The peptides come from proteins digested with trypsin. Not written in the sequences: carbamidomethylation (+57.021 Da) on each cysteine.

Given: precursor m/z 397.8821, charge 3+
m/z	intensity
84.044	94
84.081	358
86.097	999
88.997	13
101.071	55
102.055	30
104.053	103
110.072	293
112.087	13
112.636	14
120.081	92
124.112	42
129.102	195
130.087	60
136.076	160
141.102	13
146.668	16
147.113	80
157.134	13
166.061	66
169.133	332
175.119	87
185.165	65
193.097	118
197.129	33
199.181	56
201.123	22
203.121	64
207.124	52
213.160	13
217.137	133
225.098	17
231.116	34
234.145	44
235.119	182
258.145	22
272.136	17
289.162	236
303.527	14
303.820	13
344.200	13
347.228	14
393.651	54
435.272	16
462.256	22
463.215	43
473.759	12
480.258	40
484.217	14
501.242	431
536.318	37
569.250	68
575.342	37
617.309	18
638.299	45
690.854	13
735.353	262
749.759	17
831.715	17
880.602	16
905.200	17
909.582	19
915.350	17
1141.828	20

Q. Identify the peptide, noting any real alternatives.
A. LMVLPHPDNR [99%]

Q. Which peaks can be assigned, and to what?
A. {"imm(L/I)": 86.10, "imm(M)": 104.05, "imm(H)": 110.07, "imm(R-NH3)": 112.09, "y(1)": 175.12, "internal VL-CO": 185.17, "internal MV-CO": 203.12, "internal PH-CO": 207.12, "internal VL": 213.16, "a(2)": 217.14, "internal MV": 231.12, "internal PH": 235.12, "y(2)-NH3": 272.14, "y(2)": 289.16, "b(3)": 344.20, "y(4)-NH3": 484.22, "y(4)": 501.24, "y(5)": 638.30, "y(6)": 735.35}

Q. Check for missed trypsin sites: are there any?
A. No missed cleavages.

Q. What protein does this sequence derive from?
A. FACT complex subunit SSRP1 (A0A3Q0KPJ4), residues 241 to 250.

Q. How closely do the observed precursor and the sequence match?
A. The error is +1.2 ppm relative to the theoretical m/z of 397.8816.

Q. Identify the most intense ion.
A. That's imm(L/I) at m/z 86.097, in other words the immonium ion of leucine or isoleucine.